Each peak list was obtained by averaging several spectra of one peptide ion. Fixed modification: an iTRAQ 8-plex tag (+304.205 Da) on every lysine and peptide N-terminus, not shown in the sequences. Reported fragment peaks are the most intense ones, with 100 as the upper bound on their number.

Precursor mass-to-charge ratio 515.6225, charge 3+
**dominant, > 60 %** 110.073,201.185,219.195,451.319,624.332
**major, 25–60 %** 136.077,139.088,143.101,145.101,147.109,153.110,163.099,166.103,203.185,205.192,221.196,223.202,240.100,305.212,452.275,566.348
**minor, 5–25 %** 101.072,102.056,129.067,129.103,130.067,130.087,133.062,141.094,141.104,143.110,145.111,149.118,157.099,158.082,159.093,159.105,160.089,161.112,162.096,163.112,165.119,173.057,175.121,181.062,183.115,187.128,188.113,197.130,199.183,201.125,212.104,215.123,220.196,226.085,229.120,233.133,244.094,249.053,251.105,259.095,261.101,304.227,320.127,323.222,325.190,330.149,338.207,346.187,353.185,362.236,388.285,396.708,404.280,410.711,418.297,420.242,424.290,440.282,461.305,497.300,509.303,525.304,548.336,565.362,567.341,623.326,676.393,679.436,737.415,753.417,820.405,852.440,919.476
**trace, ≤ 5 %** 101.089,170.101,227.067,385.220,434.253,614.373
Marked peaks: y1 +K (451.319) | y2 +N (565.362) | y6^3 (346.187) | b2 +FG (509.303) | b3 +D (624.332) | b4 +L (737.415) | b5 +D (852.440) | y2-17 (548.336) | y3-17 (676.393) | a1 (424.290) | immonium Q (101.072) | whole tag (305.212)
Assignment: FGDLDQNK
Confidence: 90%
Competing matches: none
Modified residues: only the fixed ones
Monoisotopic mass: 1543.8456 Da
Matched intensity: 17%
From protein: tRNA sulfurtransferase (thiI, P77718)
Taxon: Escherichia coli

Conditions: Sample source (organism): Escherichia coli. The peptide ions were fragmented by HCD.